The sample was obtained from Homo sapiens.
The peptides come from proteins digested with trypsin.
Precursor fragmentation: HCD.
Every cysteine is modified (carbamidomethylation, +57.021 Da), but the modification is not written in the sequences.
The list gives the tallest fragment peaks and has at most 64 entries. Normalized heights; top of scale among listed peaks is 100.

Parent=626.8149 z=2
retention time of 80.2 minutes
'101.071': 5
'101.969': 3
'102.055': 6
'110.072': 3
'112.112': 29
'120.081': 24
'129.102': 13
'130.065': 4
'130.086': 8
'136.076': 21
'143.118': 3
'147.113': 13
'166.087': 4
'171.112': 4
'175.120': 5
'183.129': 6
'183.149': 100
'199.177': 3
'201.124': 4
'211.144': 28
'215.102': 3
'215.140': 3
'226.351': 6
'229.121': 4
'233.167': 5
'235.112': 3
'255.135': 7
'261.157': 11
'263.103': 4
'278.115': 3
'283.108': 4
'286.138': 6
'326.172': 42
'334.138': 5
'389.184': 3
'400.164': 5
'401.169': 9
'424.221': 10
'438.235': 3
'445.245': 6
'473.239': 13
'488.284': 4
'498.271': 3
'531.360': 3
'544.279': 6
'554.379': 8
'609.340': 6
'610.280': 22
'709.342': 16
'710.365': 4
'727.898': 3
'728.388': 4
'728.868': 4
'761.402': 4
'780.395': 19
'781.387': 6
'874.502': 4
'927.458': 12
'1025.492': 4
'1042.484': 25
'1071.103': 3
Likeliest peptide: [Delta:H(2)C(2)]-ALDFAVGEYNK, highly likely
PTMs: an acetaldehyde adduct on the N-terminus | Error: +1.4 ppm | Backbone bonds with an ion: 8 of 10 | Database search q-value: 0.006 | Protein's organism: Homo sapiens
Fragment matches:
'101.071': 5 (n/a)
'101.969': 3 (n/a)
'102.055': 6 (E immonium)
'110.072': 3 (n/a)
'112.112': 29 (n/a)
'120.081': 24 (F immonium)
'129.102': 13 (y1-H2O)
'130.065': 4 (n/a)
'130.086': 8 (y1-NH3)
'136.076': 21 (Y immonium)
'143.118': 3 (int AV-CO)
'147.113': 13 (y1)
'166.087': 4 (n/a)
'171.112': 4 (int AV)
'175.120': 5 (n/a)
'183.129': 6 (n/a)
'183.149': 100 (a2)
'199.177': 3 (n/a)
'201.124': 4 (int LD-CO)
'211.144': 28 (b2)
'215.102': 3 (n/a)
'215.140': 3 (n/a)
'226.351': 6 (n/a)
'229.121': 4 (int LD)
'233.167': 5 (n/a)
'235.112': 3 (n/a)
'255.135': 7 (n/a)
'261.157': 11 (y2)
'263.103': 4 (int DF)
'278.115': 3 (int YN)
'283.108': 4 (n/a)
'286.138': 6 (int VGE)
'326.172': 42 (b3)
'334.138': 5 (int DFA)
'389.184': 3 (n/a)
'400.164': 5 (n/a)
'401.169': 9 (n/a)
'424.221': 10 (y3)
'438.235': 3 (n/a)
'445.245': 6 (a4)
'473.239': 13 (b4)
'488.284': 4 (n/a)
'498.271': 3 (n/a)
'531.360': 3 (n/a)
'544.279': 6 (b5)
'554.379': 8 (n/a)
'609.340': 6 (n/a)
'610.280': 22 (y5)
'709.342': 16 (y6)
'710.365': 4 (n/a)
'727.898': 3 (n/a)
'728.388': 4 (n/a)
'728.868': 4 (n/a)
'761.402': 4 (n/a)
'780.395': 19 (y7)
'781.387': 6 (n/a)
'874.502': 4 (n/a)
'927.458': 12 (y8)
'1025.492': 4 (n/a)
'1042.484': 25 (y9)
'1071.103': 3 (n/a)